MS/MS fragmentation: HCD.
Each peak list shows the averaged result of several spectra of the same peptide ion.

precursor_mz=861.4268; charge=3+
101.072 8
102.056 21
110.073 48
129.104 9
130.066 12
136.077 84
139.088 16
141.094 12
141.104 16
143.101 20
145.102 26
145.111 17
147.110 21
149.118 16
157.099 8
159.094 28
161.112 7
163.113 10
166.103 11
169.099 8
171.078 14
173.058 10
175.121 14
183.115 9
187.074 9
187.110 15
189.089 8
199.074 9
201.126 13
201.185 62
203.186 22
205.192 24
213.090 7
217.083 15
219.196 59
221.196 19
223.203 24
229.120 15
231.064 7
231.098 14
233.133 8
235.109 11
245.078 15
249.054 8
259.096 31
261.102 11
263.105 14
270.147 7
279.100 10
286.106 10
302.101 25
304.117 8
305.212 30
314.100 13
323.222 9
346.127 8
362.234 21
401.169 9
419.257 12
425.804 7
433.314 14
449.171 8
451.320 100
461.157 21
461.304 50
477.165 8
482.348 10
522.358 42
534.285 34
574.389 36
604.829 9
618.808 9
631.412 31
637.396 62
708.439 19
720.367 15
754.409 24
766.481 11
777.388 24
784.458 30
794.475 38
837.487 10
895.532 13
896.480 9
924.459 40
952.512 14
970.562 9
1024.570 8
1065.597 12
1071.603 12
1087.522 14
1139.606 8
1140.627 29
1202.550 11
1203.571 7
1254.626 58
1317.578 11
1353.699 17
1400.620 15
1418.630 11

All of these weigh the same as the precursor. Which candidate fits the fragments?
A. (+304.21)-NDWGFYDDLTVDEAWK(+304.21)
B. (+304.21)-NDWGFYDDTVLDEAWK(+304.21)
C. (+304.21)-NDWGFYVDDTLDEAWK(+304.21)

Answer: B

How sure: 0.99
Peak annotations: 102.056 is imm(E); 136.077 is imm(Y); 159.094 is imm(W); 305.212 is cleaved tag; 419.257 is b1; 433.314 is y1-18; 451.320 is y1; 534.285 is b2; 637.396 is y2; 708.439 is y3; 720.367 is b3; 777.388 is b4; 837.487 is y4; 924.459 is b5; 952.512 is y5; 1065.597 is y6; 1087.522 is b6; 1202.550 is b7; 1203.571 is b7 M+1; 1317.578 is b8; 1400.620 is b9-18; 1418.630 is b9